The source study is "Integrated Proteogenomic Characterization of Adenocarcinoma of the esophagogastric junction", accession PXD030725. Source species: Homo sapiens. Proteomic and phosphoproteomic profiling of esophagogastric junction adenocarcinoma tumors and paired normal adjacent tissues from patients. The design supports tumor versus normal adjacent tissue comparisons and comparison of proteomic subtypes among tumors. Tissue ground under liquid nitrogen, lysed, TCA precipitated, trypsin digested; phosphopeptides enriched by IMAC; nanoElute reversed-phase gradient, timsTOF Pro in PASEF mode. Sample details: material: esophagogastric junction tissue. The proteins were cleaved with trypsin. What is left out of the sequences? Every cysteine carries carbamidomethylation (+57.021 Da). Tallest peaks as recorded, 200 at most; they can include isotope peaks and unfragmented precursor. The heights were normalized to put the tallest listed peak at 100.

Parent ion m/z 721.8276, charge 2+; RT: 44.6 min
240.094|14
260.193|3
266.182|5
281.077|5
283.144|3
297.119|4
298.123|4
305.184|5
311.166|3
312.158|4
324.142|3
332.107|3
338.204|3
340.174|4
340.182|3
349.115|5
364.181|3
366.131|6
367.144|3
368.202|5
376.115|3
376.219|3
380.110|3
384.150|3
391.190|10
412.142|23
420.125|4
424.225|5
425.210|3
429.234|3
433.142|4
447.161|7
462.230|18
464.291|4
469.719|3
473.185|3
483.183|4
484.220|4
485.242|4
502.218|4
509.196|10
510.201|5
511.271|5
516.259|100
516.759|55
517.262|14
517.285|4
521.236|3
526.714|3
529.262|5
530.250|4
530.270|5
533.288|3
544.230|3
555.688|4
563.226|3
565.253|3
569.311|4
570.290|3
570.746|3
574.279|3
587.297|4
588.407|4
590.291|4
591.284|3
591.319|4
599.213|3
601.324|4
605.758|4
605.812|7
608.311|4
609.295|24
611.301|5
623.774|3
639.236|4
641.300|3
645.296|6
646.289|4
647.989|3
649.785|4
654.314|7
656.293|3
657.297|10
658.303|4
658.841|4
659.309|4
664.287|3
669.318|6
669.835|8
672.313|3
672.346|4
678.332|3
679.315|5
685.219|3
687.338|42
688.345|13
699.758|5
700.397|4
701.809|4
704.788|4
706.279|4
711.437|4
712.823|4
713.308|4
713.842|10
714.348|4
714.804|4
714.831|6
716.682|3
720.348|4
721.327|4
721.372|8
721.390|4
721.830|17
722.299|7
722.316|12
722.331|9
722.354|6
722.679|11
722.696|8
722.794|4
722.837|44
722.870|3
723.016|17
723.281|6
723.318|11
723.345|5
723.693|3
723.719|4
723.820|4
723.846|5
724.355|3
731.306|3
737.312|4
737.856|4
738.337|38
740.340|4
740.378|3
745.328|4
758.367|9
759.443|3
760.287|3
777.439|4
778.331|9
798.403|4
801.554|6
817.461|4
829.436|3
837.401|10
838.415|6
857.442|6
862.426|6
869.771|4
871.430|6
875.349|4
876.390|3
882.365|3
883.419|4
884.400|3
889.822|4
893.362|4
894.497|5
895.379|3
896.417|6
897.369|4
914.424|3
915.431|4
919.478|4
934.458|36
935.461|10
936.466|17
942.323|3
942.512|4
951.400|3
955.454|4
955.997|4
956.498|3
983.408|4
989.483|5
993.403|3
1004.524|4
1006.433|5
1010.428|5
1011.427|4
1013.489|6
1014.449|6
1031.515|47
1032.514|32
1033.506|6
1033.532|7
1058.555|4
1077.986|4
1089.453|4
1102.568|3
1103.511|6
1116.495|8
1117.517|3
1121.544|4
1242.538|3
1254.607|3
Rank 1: [Gln->pyro-Glu]-QQGDPPVEFATDR (almost certain, 99%)
Theoretical neutral mass: 1441.6474 Da
Error: -4.7 ppm
Intensity explained: 37%
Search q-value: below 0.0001
Source protein: 1-phosphatidylinositol 4,5-bisphosphate phosphodiesterase gamma-2 (PLCG2, P16885)
Position in protein: 880-892
Species: Homo sapiens
Order not fixed by the main ion series: Q1-Q2, T11-R13
Labelled peaks: 516.26 [y9^2]; 516.76 [y9^2 iso1]; 1031.52 [y9]; 738.34 [y6]; 934.46 [y8]; 1032.51 [y9 iso1]; 609.30 [y5]; 412.14 [b4]; 462.23 [y4]; 721.83 [parent^2]; 517.26 [y9^2 iso2]; 240.09 [b2]; 837.40 [y7]; 509.20 [b5]; 935.46 [y8 iso1]; 391.19 [y3]; 657.30 [y12-H2O^2]; 722.33 [parent^2 iso1]; 1013.49 [y9-H2O]; 510.20 [b5 iso1]; 712.82 [parent-H2O^2]; 297.12 [b3]; 713.31 [parent-NH3^2]; 565.25 [y10-NH3^2]; 384.15 [a4]; 570.29 [internal-PPVEF]; 591.28 [y5-H2O]